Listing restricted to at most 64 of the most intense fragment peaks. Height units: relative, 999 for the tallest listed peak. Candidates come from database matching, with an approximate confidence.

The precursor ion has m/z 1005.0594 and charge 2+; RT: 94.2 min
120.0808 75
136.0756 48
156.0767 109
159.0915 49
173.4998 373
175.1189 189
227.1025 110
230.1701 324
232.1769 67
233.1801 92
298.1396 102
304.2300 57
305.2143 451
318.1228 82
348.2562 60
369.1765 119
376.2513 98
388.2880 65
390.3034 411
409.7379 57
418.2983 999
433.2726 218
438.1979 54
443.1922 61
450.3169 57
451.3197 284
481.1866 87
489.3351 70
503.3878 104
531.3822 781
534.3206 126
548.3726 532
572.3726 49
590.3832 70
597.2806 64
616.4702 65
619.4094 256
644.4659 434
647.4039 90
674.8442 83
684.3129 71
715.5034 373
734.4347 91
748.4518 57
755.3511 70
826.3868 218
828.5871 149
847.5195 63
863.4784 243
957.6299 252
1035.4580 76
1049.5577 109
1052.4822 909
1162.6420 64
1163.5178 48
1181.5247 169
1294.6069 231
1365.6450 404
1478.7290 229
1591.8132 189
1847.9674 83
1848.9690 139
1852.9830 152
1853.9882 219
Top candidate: (tmtpro)-LLIALEPEAASVYC(cam)R - confident, 99%
Modified residues: a TMTpro tag on the N-terminus and carbamidomethylation on C14 | Elemental formula: C84[13C]7H150N20[15N]2O26S | Precursor mass error: +2.7 ppm | Backbone bonds with an ion: 11 of 14 | Measured neutral mass: 2008.104 Da
Ion assignments: 175.1189 [y1], 597.2806 [y4], 684.3129 [y5], 755.3511 [y6], 826.3868 [y7], 1052.4822 [y9], 1181.5247 [y10], 1294.6069 [y11], 1365.6450 [y12], 1478.7290 [y13], 1591.8132 [y14], 418.2983 [b1], 531.3822 [b2], 644.4659 [b3], 715.5034 [b4], 828.5871 [b5], 957.6299 [b6], 318.1228 [y2-NH3], 481.1866 [y3-NH3], 1035.4580 [y9-NH3], 1163.5178 [y10-H2O], 390.3034 [a1], 503.3878 [a2], 616.4702 [a3], 227.1025 [internal EP], 298.1396 [internal PEA], 369.1765 [internal PEAA], 136.0756 [imm(Y)], 305.2143 [intact tag]

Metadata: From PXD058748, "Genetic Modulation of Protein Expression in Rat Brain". The origin of the sample is Rattus norvegicus. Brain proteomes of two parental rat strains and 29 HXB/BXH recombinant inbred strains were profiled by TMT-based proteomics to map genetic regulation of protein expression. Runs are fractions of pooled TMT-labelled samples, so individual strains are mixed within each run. Sample conditions: material: whole brain. The proteins were cleaved with trypsin. Spectra were recorded on Orbitrap Fusion using HCD fragmentation.